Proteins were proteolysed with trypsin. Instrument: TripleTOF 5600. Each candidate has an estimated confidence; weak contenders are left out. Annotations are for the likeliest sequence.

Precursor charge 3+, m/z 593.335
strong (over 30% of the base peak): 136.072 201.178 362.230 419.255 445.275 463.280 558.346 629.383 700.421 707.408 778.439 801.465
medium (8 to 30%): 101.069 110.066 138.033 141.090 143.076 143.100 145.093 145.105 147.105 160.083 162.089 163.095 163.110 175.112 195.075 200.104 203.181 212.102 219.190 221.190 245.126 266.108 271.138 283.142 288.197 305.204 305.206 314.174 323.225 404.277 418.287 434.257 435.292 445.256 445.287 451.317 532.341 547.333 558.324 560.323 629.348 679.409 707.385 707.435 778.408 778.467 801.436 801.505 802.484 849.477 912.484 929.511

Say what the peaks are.
558.346 = y5; 629.383 = y6 +A; 700.421 = y7 +A; 801.465 = y8 +T; 929.511 = y9 +Q; 362.230 = b1 +[iTRAQ8plex]-G; 463.280 = b2 +T; 707.408 = b4 +PF; 778.439 = b5 +A; 849.477 = b6 +A; 912.484 = y9-NH3; 445.275 = b2-H2O; 435.292 = a2; 532.341 = a3; 679.409 = a4; 200.104 = AQ internal

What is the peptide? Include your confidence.
[iTRAQ8plex]-GTPFAAQTAAGNVIR, 99%

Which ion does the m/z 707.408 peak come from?
The peak at m/z 707.408 belongs to b4, i.e. the first 4 residues (GTPF), charge 1+.